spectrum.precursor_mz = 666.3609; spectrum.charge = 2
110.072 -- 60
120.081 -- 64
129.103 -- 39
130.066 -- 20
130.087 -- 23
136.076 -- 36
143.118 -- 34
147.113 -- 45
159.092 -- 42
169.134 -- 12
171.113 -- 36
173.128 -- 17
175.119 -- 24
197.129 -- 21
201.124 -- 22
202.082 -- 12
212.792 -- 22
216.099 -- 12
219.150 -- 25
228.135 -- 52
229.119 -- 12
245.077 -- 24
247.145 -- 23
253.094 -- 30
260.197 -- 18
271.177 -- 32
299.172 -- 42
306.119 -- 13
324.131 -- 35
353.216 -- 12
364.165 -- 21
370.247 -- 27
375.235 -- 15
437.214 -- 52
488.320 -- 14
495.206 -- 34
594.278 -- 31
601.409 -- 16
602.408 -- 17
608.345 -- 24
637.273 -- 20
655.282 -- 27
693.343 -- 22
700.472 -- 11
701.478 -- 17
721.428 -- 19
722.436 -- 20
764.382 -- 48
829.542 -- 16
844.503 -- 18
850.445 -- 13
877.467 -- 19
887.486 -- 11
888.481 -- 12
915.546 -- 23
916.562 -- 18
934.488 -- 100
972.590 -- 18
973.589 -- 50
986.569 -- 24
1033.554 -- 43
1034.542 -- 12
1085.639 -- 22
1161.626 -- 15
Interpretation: GLGAVGLAVVMGC[Carbamidomethyl]K
Est. probability: 0.99
Close rivals: none close
Modifications: carbamidomethylation on C13
Elemental formula: C57H102N16O16S2
Theoretical neutral mass: 1330.7101 Da
Precursor mass error: -2.2 ppm
Bonds covered: 11 of 13
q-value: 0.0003
Specificity: one end was not made by the enzyme
Order not fixed by the main ion series: G1-L2, G12-C13
Assigned peaks: y9 (934.49), b3 (228.14), y7 (764.38), y1 (147.11), y10 (1033.55), b4 (299.17), y1-H2O (129.10), b2 (171.11), y4 (495.21), a2 (143.12), a4 (271.18), y5 (594.28), y1-NH3 (130.09), y6 (693.34), y3 (364.17), y8 (877.47)

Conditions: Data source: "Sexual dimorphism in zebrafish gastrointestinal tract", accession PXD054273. Material from Danio rerio was analysed. Recorded for this sample: material: gastrointestinal tract. Enzymatic digestion was performed using trypsin. Acquisition details: instrument Q Exactive HF, fragmentation HCD.